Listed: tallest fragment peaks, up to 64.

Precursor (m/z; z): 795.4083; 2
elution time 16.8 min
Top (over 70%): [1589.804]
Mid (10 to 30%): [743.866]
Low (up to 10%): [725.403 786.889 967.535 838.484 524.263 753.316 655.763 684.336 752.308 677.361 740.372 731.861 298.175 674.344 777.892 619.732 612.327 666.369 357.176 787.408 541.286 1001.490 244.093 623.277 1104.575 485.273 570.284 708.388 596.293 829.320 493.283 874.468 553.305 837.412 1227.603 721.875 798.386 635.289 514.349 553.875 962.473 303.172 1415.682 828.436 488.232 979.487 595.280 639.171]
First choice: LENEHEIIAHTAGR
Confidence: near certain, 99%
PTMs: none | Elemental formula: C67H108N22O23 | Matched intensity: 68% | Backbone bonds with an ion: 10 of 13 | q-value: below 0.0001 | Protein: Translation initiation factor IF-1 (infA, P0C108) | Position in protein: 26-39 | Organism: Brucella abortus | Order taken from the database: L1-E2, H10-T11, A12-G13
Peak assignments: 303.172 y3; 357.176 b3; 524.263 y5-NH3; 541.286 y5; 595.280 a5; 612.327 y6; 623.277 b5; 674.344 y12²⁺; 708.388 y7-NH3; 725.403 y7; 752.308 b6; 786.889 prec-NH3²⁺; 838.484 y8; 967.535 y9; 1104.575 y10; 1415.682 b13; 1589.804 prec

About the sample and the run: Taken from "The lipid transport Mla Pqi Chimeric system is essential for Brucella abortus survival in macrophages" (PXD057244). This one is from Brucella abortus. The sample: material: cell lysate; extract: Strep-tag affinity pull-down of MpcA (MagStrep XT beads). Protease for the digest: trypsin. The mass spectrometer used for acquisition was timsTOF Pro.